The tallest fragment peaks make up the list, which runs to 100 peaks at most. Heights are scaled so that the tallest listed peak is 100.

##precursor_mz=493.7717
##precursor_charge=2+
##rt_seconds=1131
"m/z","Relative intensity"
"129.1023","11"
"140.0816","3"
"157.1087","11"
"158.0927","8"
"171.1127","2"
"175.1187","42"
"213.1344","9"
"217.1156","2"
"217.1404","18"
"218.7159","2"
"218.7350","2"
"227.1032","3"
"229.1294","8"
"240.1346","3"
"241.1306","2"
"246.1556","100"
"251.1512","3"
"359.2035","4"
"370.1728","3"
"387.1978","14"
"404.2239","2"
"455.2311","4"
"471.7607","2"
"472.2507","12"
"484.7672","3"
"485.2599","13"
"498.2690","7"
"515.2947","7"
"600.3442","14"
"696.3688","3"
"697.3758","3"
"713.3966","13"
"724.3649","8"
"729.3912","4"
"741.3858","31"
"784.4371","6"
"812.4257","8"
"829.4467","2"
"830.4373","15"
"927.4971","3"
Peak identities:
- 175.1187: y1
- 246.1556: y2
- 472.2507: y4
- 600.3442: y5
- 729.3912: y6
- 830.4373: y7
- 387.1978: b3
- 515.2947: b4
- 741.3858: b6
- 812.4257: b7
- 157.1087: y1-H2O
- 158.0927: y1-NH3
- 229.1294: y2-NH3
- 241.1306: b2-NH3
- 370.1728: b3-NH3
- 498.2690: b4-NH3
- 724.3649: b6-NH3
- 359.2035: a3
- 713.3966: a6
- 484.7672: precursor-H2O++
- 485.2599: precursor-NH3++
- 227.1032: PE internal
Best candidate: RTEKPEAR
Chance of being right: 99%
Other possibilities: n/a
Modified residues: none; Molecular formula: C40H71N15O14; Theoretical neutral mass: 985.5305 Da; Mass error: -1.7 ppm; Bonds covered: 6 of 7; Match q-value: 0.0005; Order not shown by the fragments: P5-E6

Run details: Protein digestion was performed with trypsin. For these measurements the instrument was Q Exactive and fragmentation was done by HCD.